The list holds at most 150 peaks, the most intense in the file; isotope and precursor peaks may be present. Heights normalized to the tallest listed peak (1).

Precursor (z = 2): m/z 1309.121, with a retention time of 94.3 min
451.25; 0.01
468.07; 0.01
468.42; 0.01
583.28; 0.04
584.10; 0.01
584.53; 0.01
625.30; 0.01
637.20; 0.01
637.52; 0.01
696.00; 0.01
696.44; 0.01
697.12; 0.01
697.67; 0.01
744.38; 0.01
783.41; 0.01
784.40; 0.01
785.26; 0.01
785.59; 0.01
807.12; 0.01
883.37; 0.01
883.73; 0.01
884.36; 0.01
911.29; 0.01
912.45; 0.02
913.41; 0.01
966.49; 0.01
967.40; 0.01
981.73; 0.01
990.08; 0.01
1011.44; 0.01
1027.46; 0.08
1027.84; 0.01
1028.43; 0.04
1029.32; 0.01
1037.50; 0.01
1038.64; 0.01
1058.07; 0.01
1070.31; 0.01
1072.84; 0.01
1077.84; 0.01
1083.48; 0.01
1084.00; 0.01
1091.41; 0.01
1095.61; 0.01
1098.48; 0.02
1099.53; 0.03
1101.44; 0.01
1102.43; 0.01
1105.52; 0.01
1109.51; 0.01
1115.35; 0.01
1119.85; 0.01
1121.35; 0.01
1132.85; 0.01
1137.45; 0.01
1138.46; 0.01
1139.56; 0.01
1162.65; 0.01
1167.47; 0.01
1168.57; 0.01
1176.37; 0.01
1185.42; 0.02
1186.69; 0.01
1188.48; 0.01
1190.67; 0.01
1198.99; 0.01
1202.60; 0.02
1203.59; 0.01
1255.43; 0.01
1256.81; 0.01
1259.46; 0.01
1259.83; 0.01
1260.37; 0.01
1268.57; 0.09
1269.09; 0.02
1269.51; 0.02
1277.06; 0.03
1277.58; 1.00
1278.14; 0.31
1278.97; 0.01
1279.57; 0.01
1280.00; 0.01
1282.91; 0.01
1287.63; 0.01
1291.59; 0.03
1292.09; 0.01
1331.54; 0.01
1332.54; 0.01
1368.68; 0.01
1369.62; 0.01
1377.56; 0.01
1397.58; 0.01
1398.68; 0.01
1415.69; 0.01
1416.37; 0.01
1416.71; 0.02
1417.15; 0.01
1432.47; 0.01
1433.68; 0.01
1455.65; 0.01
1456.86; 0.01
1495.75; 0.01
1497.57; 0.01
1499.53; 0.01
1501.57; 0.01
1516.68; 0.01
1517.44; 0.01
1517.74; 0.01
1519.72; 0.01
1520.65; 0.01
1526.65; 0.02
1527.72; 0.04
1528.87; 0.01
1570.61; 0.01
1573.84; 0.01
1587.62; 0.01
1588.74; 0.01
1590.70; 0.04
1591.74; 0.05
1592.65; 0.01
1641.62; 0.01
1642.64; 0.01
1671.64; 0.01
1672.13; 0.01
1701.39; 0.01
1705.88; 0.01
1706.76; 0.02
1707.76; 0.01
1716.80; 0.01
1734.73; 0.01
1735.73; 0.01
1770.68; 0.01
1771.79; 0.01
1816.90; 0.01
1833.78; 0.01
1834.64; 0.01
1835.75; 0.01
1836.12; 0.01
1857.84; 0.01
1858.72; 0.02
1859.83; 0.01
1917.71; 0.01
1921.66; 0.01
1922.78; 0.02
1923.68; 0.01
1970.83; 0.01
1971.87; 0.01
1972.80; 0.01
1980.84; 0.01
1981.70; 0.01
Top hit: (+304.21)-YDLSEDASTETAM(+15.99)VFGELYR (0.80); or (+304.21)-YDLSEDASTETAM(+15.99)IFGEVYR (0.10)
Precursor neutral mass: 2616.227 Da
Peaks accounted for for the leading candidate: 1590.70 = y14 | 583.28 = b2 | 1027.46 = b6 | 1268.57 = b9-H2O | 584.10 = b2 M+1

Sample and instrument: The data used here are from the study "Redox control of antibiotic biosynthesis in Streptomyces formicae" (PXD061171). Sampled organism(s): Streptomyces formicae. Experimental condition: material: whole-cell biomass; medium: SFM agar; time: 5 days growth. Digestion protease: trypsin. Measured on Orbitrap Eclipse (CID). Fragment m/z values are accurate only to about 0.5.